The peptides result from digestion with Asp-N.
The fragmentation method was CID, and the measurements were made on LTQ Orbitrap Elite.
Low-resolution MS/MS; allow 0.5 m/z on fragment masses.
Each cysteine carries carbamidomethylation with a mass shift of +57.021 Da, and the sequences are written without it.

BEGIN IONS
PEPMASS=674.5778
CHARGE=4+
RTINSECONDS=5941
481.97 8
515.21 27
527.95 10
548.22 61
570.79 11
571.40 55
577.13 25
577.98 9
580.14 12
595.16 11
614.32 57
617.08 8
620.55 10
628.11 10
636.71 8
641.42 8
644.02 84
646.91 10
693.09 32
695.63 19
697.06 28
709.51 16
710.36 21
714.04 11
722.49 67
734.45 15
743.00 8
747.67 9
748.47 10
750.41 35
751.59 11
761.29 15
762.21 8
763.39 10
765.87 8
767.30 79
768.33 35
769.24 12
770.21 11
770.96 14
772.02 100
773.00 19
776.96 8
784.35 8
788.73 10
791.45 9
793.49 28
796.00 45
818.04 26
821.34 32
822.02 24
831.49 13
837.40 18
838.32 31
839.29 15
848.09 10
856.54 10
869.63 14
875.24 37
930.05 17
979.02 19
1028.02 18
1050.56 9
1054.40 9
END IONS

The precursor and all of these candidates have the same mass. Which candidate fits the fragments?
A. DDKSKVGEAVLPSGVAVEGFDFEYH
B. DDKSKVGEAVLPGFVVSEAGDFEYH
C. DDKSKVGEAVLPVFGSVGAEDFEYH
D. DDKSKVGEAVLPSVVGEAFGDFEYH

Pick B, DDKSKVGEAVLPGFVVSEAGDFEYH.

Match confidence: very strong, 99%
Fragment annotation:
595.16,y4
710.36,y5
767.30,y6
838.32,y7
1054.40,y9
620.55,b12(2+)
722.49,b14(2+)
481.97,b14(3+)
772.02,b15(2+)
821.34,b16(2+)
548.22,b16(3+)
644.02,b19(3+)
768.33,y6 13C
839.29,y7 13C